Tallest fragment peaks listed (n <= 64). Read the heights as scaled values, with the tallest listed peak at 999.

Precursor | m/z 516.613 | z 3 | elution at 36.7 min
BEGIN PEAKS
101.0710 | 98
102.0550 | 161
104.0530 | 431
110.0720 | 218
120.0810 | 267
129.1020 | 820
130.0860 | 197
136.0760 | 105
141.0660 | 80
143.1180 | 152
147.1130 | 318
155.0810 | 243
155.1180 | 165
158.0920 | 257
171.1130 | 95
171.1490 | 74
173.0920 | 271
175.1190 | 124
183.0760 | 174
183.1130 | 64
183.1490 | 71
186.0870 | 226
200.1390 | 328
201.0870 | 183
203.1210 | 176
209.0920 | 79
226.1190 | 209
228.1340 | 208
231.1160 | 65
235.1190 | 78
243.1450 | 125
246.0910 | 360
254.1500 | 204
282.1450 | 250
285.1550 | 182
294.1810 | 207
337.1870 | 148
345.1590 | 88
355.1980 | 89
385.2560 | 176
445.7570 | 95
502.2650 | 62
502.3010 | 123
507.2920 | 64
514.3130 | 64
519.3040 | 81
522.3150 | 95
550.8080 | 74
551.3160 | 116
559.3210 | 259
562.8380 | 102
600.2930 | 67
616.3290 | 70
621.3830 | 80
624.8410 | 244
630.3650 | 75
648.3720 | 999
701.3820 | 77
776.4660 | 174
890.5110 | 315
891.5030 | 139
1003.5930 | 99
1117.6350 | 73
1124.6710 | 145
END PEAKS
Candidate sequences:
1. EAVMNINKPGSLFK | confident, 99%
Modifications: none | Theoretical neutral mass: 1546.8177 Da | Cleavages seen: 10 of 13 | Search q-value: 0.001 | Order not shown by the fragments: E1-A2, G10-L12
Annotated peaks: 648.3720 [y6], 129.1020 [y1-H2O], 104.0530 [imm M], 246.0910 [int. MN], 200.1390 [int. NI-CO], 147.1130 [y1], 890.5110 [y8], 173.0920 [a2], 120.0810 [imm F], 559.3210 [y10++], 282.1450 [b3-H2O], 624.8410 [y11++], 155.0810 [int. PG], 228.1340 [int. NI], 294.1810 [y2], 130.0860 [y1-NH3], 201.0870 [b2], 203.1210 [int. VM-CO], 183.0760 [b2-H2O], 776.4660 [y7], 102.0550 [a1], 143.1180 [int. AV-CO], 243.1450 [int. NK], 502.3010 [y9++], 551.3160 [y5], 1003.5930 [y9], 171.1130 [int. AV], 445.7570 [y8++], 355.1980 [int. PGSL], 345.1590 [int. VMN], 701.3820 [y13-NH3++], 630.3650 [y6-H2O], 550.8080 [y10-NH3++], 1117.6350 [y10], 616.3290 [y11-NH3++], 231.1160 [int. VM], 502.2650 [int. PGSLF]

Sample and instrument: The peptides come from proteins digested with trypsin. The instrument was Q Exactive HF-X.